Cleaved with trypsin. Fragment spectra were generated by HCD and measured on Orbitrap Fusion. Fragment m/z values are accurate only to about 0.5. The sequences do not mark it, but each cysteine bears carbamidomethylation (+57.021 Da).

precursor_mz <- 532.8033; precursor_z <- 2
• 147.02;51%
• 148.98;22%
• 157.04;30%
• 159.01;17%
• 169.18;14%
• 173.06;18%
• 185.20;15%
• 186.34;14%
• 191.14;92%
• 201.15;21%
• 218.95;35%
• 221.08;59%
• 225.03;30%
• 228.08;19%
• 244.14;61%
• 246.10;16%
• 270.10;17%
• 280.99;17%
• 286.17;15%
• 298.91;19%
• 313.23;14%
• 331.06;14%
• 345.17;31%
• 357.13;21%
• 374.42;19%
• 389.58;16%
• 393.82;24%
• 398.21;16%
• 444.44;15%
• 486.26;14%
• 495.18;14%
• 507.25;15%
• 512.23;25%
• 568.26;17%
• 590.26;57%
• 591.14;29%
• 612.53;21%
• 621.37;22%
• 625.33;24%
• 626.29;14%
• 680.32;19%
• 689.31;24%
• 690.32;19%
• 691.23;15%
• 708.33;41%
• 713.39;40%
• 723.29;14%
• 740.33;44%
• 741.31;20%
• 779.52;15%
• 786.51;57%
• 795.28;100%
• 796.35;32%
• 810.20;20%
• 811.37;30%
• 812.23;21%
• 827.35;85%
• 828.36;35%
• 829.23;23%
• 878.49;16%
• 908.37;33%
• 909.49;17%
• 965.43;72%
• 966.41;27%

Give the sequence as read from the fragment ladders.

Since the precursor at m/z 532.8033 has charge 2+, its neutral mass is 1063.592 Da.

With water plus a proton (19.018) as the starting point, the y ladder from the C-terminus reads:
y1 147.02: +128.00 = K/Q
y2 244.14: +97.12 = P
y3 345.17: +101.03 = T
y5 621.37: +276.20 = tentatively E + F, or E + M(+15.99), or L/I + Y, order unknown
y6 708.33: +86.96 = S
y7 795.28: +86.95 = S
y8 908.37: +113.09 = L/I
y9 965.43: +57.06 = G
From the last y ion up to MH+: 99.17 = V

b series, N-terminal end first, starting from the mass of a proton (1.007):
b ion 157.04: +156.03 = tentatively R, or G + V, order unknown
b ion 270.10: +113.06 = L/I
b ion 357.13: +87.03 = S

The steps fix VGLSS[gap 276.20]TP(K/Q), where a mass stands for residues that they leave open. Read L as L or I.

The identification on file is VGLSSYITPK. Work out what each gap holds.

YI weighs 276.147, for the gap of 276.20.
Total: 1063.591 Da calculated, 1063.592 Da from the precursor.

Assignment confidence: 0.99
Interpreted peaks: y1 +K (147.02); y2 +P (244.14); y3 +T (345.17); y5 +YI (621.37); y6 +S (708.33); y7 +S (795.28); y7^2 (398.21); y8 +L (908.37); y9 +G (965.43); b2 +VG (157.04); b3 +L (270.10); b4 +S (357.13); y7+i (796.35); y8+i (909.49); y9+i (966.41)